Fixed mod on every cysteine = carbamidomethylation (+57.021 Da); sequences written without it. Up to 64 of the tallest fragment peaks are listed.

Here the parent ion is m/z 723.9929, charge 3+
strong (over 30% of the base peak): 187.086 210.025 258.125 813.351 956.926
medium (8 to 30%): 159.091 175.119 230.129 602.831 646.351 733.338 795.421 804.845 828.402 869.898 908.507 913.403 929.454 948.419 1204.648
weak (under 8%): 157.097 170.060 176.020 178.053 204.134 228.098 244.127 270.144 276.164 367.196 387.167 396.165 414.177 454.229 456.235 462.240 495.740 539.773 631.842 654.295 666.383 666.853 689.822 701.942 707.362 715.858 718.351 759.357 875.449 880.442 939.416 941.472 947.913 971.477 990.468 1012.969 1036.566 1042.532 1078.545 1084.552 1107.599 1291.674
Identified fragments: 175.119: y1, 276.164: y2, 462.240: y3, 875.449: y6, 990.468: y7, 495.740: y7(2+), 654.295: y10(2+), 689.822: y11(2+), 733.338: y12(2+), 813.351: y13(2+), 869.898: y14(2+), 913.403: y15(2+), 956.926: y16(2+), 258.125: b2, 947.913: b16(2+), 804.845: y13-NH3(2+), 948.419: y16-NH3(2+), 414.177: b4-H2O, 230.129: a2, 159.091: W immonium
Candidate peptides:
1. AWSSICSATTDDEQRWTR (very high, 99%)
Modified residues: only the fixed ones; Theoretical neutral mass: 2168.9545 Da; Organism: Pseudomonas aeruginosa; Neutral mass: 2168.957 Da; Residues whose order the peaks leave open: A1-W2, T9-D11, E13-R15

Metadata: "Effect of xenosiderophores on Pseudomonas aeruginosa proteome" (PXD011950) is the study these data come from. The material is from Pseudomonas aeruginosa PAO1. Cells lysed by sonication; protein precipitated with ammonium acetate in methanol, reduced, alkylated and digested with trypsin; nanoLC-MS/MS on an EASY-nLC 1000 with a Q Exactive Plus, label-free shotgun proteomics. Sample details: strain: PAO1; material: cell lysate; medium: iron-starvation medium. The protease here was trypsin.